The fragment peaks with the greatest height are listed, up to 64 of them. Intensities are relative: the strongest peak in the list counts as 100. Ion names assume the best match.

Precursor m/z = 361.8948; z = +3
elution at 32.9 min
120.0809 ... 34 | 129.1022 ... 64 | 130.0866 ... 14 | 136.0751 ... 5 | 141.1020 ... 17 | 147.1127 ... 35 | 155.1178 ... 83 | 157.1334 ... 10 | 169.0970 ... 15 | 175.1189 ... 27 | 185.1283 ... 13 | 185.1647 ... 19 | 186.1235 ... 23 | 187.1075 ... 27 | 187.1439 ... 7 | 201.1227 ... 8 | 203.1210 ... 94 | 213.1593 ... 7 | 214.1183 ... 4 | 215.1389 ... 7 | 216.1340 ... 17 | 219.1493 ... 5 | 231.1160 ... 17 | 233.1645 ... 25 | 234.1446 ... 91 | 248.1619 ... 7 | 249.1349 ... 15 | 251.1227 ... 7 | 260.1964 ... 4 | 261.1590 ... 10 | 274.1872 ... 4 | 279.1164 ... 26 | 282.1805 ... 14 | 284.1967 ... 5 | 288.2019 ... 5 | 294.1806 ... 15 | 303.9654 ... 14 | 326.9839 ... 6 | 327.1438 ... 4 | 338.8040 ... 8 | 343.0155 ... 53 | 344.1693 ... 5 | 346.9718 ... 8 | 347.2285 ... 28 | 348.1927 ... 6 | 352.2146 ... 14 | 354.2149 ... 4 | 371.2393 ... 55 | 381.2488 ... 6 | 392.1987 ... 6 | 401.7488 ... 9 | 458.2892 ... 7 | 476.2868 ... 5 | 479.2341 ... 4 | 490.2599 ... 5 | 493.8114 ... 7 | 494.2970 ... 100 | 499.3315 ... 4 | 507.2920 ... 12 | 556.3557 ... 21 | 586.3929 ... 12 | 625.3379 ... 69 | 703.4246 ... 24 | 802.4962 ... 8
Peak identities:
175.12,y1
274.19,y2
371.24,y3
186.12,y3(2+)
499.33,y4
556.36,y5
703.42,y6
352.21,y6(2+)
802.50,y7
401.75,y7(2+)
458.29,y8(2+)
493.81,y9(2+)
169.10,b2
282.18,b3
381.25,b4
354.21,y3-NH3
141.10,a2
284.20,internal ALV
120.08,imm F
Likeliest peptide: PALVFGKPVR
Assignment confidence: 0.99
Lower-ranked matches: none
Formula: C52H86N14O11
Calculated monoisotopic mass: 1082.6600 Da
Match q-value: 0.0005
From protein: Matrin-3 (MATR3, P43243)
Location: 458-467
Protein's organism: Homo sapiens
Cleavage: one end was not made by the enzyme
Residues whose order the peaks leave open: none

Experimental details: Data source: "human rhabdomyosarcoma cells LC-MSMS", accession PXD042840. Sampled organism(s): Homo sapiens. Sample details: strain: RD cell line; EV-A71 strain H; material: cells; medium: DMEM with 2% FBS; treatment: EV-A71 infection + Pien Tze Huang; dose: 20 µg/mL Pien Tze Huang; MOI 0.01; time: 24 h. The proteins underwent trypsin digestion. Recorded with HCD fragmentation (instrument: Q Exactive HF).